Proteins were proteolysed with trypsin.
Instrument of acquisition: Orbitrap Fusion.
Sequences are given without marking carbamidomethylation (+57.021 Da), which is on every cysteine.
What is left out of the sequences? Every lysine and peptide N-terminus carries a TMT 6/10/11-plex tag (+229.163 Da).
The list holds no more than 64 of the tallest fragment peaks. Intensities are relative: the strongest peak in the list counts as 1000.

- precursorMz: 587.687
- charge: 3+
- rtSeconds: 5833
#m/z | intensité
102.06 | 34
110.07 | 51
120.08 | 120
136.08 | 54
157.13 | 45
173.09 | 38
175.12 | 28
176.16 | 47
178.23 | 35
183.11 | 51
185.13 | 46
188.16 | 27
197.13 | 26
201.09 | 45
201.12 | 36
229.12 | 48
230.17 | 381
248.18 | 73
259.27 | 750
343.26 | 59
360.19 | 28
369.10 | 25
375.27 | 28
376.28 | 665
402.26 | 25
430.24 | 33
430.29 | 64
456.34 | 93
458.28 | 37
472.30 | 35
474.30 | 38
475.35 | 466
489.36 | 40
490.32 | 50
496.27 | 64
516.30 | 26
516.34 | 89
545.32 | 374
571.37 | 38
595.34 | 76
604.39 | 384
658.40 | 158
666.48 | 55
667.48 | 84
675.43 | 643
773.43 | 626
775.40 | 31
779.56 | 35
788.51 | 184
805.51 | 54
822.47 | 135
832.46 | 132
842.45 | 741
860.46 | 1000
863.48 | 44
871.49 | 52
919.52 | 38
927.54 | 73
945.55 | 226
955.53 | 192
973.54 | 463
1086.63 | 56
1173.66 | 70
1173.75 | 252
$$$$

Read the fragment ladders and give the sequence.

The precursor ion at m/z 587.687 carries charge 3+, so its neutral mass is 1760.039 Da.

y series, C-terminal end first, starting from the mass of water plus a proton (19.018):
y1 376.28: +357.26 = K(+229.16)
y2 475.35: +99.07 = V
y3 604.39: +129.04 = E
y4 675.43: +71.04 = A
y5 788.51: +113.08 = L/I
How far from the last y ion to MH+? 972.54 = a gap that this step does not resolve

The b ions, taken from the N-terminus, build up from a proton (1.007):
b2 430.29: +429.28 = maybe L/I + S, or T + V, after taking off the terminal +229.16; order not shown
b3 545.32: +115.03 = D
b4 658.40: +113.08 = L/I
b5 773.43: +115.03 = D
b6 860.46: +87.03 = S
b7 973.54: +113.08 = L/I
b8 1086.63: +113.09 = L/I

These steps get as far as <429.28>DLDSLLAEVK, leaving the gaps open. Read L as L or I.

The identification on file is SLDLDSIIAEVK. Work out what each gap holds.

429.28 Da is [TMT6plex]-SL, whose residues add up to 429.279.
Calculated mass 1760.034 Da; observed 1760.039 Da.

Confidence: 0.99
Interpreted peaks: 860.46 [b6] | 842.45 [b6-H2O] | 376.28 [y1] | 675.43 [y4] | 773.43 [b5] | 475.35 [y2] | 973.54 [b7] | 604.39 [y3] | 230.17 [whole tag] | 545.32 [b3] | 945.55 [a7] | 955.53 [b7-H2O] | 788.51 [y5] | 658.40 [b4] | 832.46 [a6] | 430.29 [b2] | 1086.63 [b8] | 183.11 [SI-H2O internal] | 229.12 [LD internal] | 185.13 [IA internal] | 157.13 [IA-CO internal] | 201.09 [AE internal] | 173.09 [AE-CO internal] | 201.12 [SI internal] | 102.06 [imm. E]